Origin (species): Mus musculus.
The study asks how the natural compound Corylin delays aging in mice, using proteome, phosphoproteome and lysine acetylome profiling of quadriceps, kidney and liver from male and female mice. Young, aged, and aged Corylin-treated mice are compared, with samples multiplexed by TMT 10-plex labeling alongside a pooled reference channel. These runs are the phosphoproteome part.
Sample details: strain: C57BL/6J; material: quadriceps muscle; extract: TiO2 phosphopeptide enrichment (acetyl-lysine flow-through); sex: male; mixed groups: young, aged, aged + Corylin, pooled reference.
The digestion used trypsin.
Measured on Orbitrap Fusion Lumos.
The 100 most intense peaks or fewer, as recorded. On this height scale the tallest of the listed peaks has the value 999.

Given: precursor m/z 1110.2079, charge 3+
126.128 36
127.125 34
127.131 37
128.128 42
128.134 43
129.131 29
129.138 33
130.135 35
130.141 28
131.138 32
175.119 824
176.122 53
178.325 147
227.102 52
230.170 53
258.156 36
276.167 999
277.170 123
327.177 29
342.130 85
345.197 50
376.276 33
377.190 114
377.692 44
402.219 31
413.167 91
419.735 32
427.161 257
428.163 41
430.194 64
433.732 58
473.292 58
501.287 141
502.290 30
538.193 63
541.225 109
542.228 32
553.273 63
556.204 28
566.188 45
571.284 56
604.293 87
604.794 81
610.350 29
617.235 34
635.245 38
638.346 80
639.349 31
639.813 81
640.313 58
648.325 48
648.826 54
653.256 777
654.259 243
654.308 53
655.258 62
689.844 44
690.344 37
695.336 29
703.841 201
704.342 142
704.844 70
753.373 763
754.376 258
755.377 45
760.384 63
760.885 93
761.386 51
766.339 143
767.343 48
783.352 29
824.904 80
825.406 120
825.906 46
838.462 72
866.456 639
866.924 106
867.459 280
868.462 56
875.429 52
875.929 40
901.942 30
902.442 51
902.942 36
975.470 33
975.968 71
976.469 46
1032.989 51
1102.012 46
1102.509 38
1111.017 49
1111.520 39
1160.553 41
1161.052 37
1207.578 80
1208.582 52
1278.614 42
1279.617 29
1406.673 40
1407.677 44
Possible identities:
  [+229.1629]-DGVHDIPEDAQLETAENSSVIIIPEC[+47.9847]TR 0.90
Mods: a TMT 6/10/11-plex tag on the N-terminus and trioxidation on C26; Elemental formula: C136[13C]4H227N36[15N]O54S; Error: +1.2 ppm; Bonds covered: 19 of 27; Neutral mass: 3327.602 Da
Explained peaks: 126.13 reporter ion, 127.13 reporter ion, 127.13 reporter ion, 128.13 reporter ion, 128.13 reporter ion, 129.13 reporter ion, 129.14 reporter ion, 130.14 reporter ion, 130.14 reporter ion, 131.14 reporter ion, 175.12 y1, 176.12 y1 M+1, 227.10 PE internal, 230.17 whole tag, 258.16 y2-H2O, 276.17 y2, 277.17 y2 M+1, 342.13 PED internal, 345.20 b1, 377.19 b5 2+, 377.69 b5 2+ M+1, 402.22 b2, 413.17 PEDA internal, 427.16 y3, 428.16 y3 M+1, 433.73 b6 2+, 473.29 a3, 501.29 b3, 502.29 b3 M+1, 538.19 y4-H2O, 541.23 PEDAQ internal, 542.23 PEDAQ internal M+1, 556.20 y4, 604.29 b9 2+, 604.79 b9 2+ M+1, 610.35 a4, 635.25 y5-H2O, 638.35 b4, 639.35 b4 M+1, 639.81 b10 2+, 640.31 b10 2+ M+1, 653.26 y5, 654.26 y5 M+1, 654.31 PEDAQL internal, 655.26 y5 M+2, 703.84 b11 2+, 704.34 b11 2+ M+1, 704.84 b11 2+ M+2, 753.37 b5, 754.38 b5 M+1, 755.38 b5 M+2, 760.38 b12 2+, 760.89 b12 2+ M+1, 761.39 b12 2+ M+2, 766.34 y6, 767.34 y6 M+1, 824.90 b13 2+, 825.41 b13 2+ M+1, 825.91 b13 2+ M+2, 838.46 a6, 866.46 b6, 867.46 b6 M+1, 868.46 b6 M+2, 875.43 b14 2+, 875.93 b14 2+ M+1, 901.94 b15-H2O 2+, 902.44 b15-NH3 2+, 902.94 b15-NH3 2+ M+1, 975.47 b16 2+, 975.97 b16 2+ M+1, 976.47 y26 3+, 1160.55 b20-NH3 2+, 1161.05 b20-NH3 2+ M+1, 1207.58 b9, 1208.58 b9 M+1, 1278.61 b10, 1279.62 b10 M+1, 1406.67 b11, 1407.68 b11 M+1